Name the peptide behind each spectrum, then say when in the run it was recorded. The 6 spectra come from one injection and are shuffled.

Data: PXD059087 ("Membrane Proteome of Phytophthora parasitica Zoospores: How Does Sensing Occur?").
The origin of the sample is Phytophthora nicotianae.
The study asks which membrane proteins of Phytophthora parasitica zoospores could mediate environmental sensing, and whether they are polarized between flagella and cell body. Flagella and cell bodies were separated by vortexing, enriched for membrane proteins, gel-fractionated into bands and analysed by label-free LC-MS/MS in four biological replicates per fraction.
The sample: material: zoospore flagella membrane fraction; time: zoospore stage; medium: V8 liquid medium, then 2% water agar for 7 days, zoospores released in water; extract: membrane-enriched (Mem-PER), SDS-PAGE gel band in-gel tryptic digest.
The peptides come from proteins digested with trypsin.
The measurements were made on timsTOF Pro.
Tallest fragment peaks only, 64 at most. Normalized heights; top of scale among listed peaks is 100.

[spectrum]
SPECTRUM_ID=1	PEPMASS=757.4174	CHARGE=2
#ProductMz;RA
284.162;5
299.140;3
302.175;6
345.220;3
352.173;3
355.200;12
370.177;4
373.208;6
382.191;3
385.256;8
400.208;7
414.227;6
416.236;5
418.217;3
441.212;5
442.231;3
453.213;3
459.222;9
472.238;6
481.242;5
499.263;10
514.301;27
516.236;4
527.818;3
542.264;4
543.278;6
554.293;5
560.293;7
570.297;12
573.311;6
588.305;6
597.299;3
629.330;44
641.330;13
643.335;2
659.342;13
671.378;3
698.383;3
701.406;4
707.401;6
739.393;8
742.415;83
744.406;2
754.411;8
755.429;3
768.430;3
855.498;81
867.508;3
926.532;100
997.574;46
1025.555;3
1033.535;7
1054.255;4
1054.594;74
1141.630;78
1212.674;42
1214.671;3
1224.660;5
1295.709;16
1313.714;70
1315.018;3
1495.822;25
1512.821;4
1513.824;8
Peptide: TVTASGAALLDELPR, probability 99%
Peak labels: 284.162: b3-H2O, 302.175: b3, 355.200: b4-H2O, 373.208: b4, 385.256: y3, 442.231: b5-H2O, 514.301: y4, 570.297: b7-H2O, 588.305: b7, 629.330: y5, 641.330: b8-H2O, 659.342: b8, 698.383: y14-NH3 2+, 742.415: y6, 754.411: b9-H2O, 855.498: y7, 867.508: b10-H2O, 926.532: y8, 997.574: y9, 1054.594: y10, 1141.630: y11, 1212.674: y12, 1224.660: b13-H2O, 1295.709: y13-H2O, 1313.714: y13, 1513.824: prec
tR = 32.7 min

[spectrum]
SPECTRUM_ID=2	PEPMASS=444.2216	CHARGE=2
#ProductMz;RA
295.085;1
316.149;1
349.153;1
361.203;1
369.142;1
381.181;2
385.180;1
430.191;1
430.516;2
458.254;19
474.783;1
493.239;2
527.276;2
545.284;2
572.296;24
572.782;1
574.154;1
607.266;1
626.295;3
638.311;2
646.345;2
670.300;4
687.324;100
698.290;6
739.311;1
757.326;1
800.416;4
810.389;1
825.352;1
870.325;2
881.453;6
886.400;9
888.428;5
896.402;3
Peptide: SLDNPWR, probability 99%
Peak labels: 316.149: b3, 361.203: y2, 430.191: b4, 458.254: y3, 572.296: y4, 670.300: y5-NH3, 687.324: y5, 800.416: y6
tR = 17.9 min

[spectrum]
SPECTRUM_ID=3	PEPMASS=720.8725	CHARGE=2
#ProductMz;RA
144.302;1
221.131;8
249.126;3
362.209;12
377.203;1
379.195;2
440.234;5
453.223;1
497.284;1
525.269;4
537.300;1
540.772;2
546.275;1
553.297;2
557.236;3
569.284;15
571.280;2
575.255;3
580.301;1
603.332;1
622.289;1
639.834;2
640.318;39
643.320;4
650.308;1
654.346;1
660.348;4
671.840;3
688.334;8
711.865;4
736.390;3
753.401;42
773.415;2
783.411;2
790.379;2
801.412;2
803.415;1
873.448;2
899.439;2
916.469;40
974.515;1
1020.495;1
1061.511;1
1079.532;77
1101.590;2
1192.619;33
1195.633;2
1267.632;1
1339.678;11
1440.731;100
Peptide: TFIYYLAEQHR, probability 99%
Peak labels: 221.131: a2, 249.126: b2, 362.209: b3, 377.203: y6 2+, 440.234: y3, 525.269: b4, 569.284: y4, 640.318: y5, 688.334: b5, 711.865: prec-H2O 2+, 753.401: y6, 783.411: b6-H2O, 801.412: b6, 899.439: y7-NH3, 916.469: y7, 1061.511: y8-H2O, 1079.532: y8, 1192.619: y9, 1339.678: y10, 1440.731: prec
tR = 26.1 min

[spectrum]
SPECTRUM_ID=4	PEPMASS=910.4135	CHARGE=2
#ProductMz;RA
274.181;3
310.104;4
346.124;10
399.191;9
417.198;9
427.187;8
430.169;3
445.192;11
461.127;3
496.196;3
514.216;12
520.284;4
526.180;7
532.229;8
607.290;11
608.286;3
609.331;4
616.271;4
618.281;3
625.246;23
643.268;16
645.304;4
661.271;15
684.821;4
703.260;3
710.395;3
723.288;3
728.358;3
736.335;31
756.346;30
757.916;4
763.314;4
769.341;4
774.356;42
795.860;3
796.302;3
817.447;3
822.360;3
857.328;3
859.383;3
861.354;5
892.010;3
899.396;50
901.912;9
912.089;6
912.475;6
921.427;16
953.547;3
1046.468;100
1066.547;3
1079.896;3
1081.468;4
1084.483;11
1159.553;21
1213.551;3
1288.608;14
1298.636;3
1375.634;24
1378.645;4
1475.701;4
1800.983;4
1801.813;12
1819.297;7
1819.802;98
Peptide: ETDVSEIFYESDMVR, probability 99%
Peak labels: 346.124: b3, 417.198: a4, 427.187: b4-H2O, 445.192: b4, 514.216: b5-H2O, 532.229: b5, 607.290: y5, 643.268: b6-H2O, 661.271: b6, 736.335: y6, 756.346: b7-H2O, 774.356: b7, 899.396: y7, 921.427: b8, 1046.468: y8, 1084.483: b9, 1159.553: y9, 1288.608: y10, 1375.634: y11
tR = 34.0 min

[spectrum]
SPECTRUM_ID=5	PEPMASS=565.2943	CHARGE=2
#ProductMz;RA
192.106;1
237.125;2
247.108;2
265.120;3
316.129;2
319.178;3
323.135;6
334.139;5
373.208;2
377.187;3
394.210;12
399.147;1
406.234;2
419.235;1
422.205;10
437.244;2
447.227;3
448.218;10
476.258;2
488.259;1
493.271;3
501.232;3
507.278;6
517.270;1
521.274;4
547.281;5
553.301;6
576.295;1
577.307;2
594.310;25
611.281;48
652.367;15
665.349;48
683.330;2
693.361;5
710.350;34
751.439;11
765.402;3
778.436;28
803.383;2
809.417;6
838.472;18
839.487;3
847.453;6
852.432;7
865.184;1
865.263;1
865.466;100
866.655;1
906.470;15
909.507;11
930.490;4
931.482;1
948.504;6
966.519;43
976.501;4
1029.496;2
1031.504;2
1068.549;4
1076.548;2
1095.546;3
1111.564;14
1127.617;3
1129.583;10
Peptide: YGASVVFTSAK, probability 90%
Peak labels: 406.234: y4, 553.301: y5, 577.307: b6, 652.367: y6, 751.439: y7, 838.472: y8, 909.507: y9, 948.504: y10-H2O, 966.519: y10
tR = 19.6 min

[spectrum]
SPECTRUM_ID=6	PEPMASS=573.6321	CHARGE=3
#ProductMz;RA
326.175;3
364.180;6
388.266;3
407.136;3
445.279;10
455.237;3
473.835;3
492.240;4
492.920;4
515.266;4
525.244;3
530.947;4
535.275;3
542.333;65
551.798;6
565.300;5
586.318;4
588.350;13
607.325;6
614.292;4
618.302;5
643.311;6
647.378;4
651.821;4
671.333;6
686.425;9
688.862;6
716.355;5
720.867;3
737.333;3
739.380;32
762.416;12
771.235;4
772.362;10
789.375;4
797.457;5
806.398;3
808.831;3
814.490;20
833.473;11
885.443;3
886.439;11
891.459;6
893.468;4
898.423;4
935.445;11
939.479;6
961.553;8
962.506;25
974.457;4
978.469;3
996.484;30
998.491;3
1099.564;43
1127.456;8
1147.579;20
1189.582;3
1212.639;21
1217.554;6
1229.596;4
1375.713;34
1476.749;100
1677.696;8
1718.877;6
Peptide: EITYLHAEGYPGGALK, probability 99%
Peak labels: 326.175: b3-H2O, 445.279: y5, 492.920: y14 3+, 515.266: internal TYLH, 542.333: y6, 739.380: b6-H2O, 762.416: y8, 891.459: y9, 962.506: y10, 996.484: b9-H2O, 1099.564: y11, 1212.639: y12, 1375.713: y13, 1476.749: y14, 1718.877: prec
tR = 24.5 min